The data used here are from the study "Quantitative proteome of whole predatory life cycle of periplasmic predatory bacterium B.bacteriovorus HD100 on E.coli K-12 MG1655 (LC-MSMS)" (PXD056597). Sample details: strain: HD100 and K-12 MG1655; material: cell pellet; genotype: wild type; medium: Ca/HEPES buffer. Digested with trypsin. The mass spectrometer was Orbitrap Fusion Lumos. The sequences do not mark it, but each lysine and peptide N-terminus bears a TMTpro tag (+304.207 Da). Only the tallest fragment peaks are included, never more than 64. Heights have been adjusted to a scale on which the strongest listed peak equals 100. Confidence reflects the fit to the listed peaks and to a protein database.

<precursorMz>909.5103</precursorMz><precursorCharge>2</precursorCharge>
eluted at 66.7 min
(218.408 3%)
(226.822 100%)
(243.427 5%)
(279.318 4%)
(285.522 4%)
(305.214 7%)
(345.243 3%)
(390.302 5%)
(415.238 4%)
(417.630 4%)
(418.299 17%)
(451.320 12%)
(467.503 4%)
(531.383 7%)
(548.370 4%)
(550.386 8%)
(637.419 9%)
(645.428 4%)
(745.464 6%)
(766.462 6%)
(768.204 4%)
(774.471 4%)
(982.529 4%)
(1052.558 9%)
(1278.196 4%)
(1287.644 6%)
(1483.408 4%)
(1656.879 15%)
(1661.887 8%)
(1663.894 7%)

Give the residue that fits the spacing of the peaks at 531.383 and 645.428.
That is a gap of 114.045, so it matches asparagine (N) (residue mass 114.043).

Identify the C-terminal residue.
K, lysine.

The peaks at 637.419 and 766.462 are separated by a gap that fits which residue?
The two peaks differ by 129.043; this matches glutamate (E), residue mass 129.043.

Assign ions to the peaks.
- 305.214: whole tag
- 390.302: a1
- 418.299: b1
- 451.320: y1
- 531.383: b2
- 550.386: y2
- 637.419: y3
- 645.428: b3
- 766.462: y4
- 774.471: b4
- 1052.558: b6
- 1287.644: y8

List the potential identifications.
1. LINEYDESVK (99%)